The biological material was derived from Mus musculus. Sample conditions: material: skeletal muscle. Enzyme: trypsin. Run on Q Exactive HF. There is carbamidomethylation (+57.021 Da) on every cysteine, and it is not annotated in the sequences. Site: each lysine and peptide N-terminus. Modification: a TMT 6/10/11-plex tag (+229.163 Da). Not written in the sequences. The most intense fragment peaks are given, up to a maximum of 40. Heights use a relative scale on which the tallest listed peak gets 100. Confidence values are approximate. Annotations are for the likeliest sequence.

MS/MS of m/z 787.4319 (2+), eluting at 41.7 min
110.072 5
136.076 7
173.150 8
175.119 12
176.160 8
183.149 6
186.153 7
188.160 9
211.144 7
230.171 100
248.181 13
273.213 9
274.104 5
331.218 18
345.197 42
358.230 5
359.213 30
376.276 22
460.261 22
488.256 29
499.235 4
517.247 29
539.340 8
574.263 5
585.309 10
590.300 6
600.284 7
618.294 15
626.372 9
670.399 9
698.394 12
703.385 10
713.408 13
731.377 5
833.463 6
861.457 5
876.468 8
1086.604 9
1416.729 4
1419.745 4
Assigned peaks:
mz,ion
376.276,y1 +K
539.340,y2 +Y
626.372,y3 +S
713.408,y4 +S
876.468,y5 +Y
1086.604,y7 +PL
359.213,b1 +E
488.256,b2 +E
585.309,b3 +P
698.394,b4 +L
861.457,b5 +Y
331.218,a1
460.261,a2
670.399,a4
833.463,a5
136.076,Y immonium
230.171,cleaved tag
Peptide matches:
  EEPLYSSYK, very strong, 99%
Molecular formula: C67[13C]8H114N12[15N]2O22
Theoretical neutral mass: 1572.8441 Da
Mass error: +3.3 ppm
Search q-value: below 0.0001
Protein: Anoctamin-10 (Ano10, Q8BH79)
Residues the ladder does not order: none